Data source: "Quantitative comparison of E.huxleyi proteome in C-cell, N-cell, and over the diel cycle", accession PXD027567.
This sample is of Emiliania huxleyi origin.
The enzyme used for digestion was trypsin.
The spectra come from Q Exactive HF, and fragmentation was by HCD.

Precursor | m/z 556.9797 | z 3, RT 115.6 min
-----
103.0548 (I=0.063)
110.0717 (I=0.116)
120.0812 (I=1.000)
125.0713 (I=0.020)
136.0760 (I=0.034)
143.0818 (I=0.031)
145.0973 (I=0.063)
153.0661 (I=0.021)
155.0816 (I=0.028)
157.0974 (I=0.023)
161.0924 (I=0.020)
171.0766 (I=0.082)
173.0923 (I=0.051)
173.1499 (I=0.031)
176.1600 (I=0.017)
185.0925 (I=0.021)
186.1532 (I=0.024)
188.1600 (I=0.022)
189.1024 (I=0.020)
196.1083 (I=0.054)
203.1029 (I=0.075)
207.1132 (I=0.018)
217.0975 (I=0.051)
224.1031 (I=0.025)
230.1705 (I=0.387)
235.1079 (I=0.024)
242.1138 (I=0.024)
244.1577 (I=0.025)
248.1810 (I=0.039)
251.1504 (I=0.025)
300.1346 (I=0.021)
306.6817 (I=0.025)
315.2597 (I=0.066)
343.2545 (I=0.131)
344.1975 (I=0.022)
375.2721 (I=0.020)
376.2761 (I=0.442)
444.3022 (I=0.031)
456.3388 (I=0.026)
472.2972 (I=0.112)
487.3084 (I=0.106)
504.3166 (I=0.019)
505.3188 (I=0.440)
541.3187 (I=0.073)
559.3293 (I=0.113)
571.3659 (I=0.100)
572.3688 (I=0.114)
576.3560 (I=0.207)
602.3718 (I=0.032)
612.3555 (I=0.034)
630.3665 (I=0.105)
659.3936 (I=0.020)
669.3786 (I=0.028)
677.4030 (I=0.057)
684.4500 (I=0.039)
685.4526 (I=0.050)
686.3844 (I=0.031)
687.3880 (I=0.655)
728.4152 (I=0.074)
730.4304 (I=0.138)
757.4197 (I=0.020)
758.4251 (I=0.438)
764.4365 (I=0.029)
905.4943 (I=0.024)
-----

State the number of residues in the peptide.
Residues: 12.

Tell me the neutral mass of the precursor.
It comes to 1667.917 Da, via (m/z − 1.00728) × 3.

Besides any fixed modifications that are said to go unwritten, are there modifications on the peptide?
Yes. Present: a TMT 6/10/11-plex tag on the N-terminus and a TMT 6/10/11-plex tag on K12.

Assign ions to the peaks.
376.2761: y1 +K(+229.16), 505.3188: y2 +E, 576.3560: y3 +A, 677.4030: y4 +T, 764.4365: y5 +S, 343.2545: b1 +(+229.16)-L, 472.2972: b2 +E, 559.3293: b3 +S, 630.3665: b4 +A, 687.3880: b5 +G, 758.4251: b6 +A, 905.4943: b7 +F, 487.3084: y2-H2O, 244.1577: y2-H2O++, 659.3936: y4-H2O, 541.3187: b3-H2O, 612.3555: b4-H2O, 669.3786: b5-H2O, 315.2597: a1, 444.3022: a2, 602.3718: a4, 730.4304: a6, 145.0973: TA-CO internal, 155.0816: TA-H2O internal, 173.0923: TA internal, 207.1132: FS-CO internal, 217.0975: FS-H2O internal, 235.1079: FS internal, 120.0812: imm(F), 230.1705: whole tag

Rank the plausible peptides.
(+229.16)-LESAGAFSTAEK(+229.16)
Estimated confidence: secure

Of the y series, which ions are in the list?
y1, y2, y3, y4 and y5.